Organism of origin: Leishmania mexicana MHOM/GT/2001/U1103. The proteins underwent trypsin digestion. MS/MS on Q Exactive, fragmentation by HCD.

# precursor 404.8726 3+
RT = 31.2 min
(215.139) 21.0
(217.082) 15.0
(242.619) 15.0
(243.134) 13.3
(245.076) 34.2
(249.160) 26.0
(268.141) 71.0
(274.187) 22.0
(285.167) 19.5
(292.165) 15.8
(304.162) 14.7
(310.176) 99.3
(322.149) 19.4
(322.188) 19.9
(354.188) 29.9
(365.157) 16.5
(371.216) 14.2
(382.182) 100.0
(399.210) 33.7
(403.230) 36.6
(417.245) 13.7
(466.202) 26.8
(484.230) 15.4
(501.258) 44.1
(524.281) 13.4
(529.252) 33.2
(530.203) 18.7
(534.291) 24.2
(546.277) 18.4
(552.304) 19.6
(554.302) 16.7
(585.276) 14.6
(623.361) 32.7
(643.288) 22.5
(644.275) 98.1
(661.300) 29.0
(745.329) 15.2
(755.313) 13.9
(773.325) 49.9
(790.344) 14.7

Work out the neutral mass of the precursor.
The calculation (m/z − 1.00728) × 3 returns 1211.596 Da.

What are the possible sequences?
1) QRNFDELYK	confident, 99%

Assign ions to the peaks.
m/z 310.176: y2 +YK
m/z 552.304: y4 +EL
m/z 285.167: b2 +QR
m/z 399.210: b3 +N
m/z 546.277: b4 +F
m/z 661.300: b5 +D
m/z 790.344: b6 +E
m/z 292.165: y2-H2O
m/z 534.291: y4-H2O
m/z 268.141: b2-NH3
m/z 382.182: b3-NH3
m/z 529.252: b4-NH3
m/z 643.288: b5-H2O
m/z 644.275: b5-NH3
m/z 322.149: b5-H2O(2+)
m/z 773.325: b6-NH3
m/z 371.216: a3
m/z 215.139: int. EL-CO
m/z 217.082: int. DE-CO
m/z 243.134: int. EL
m/z 245.076: int. DE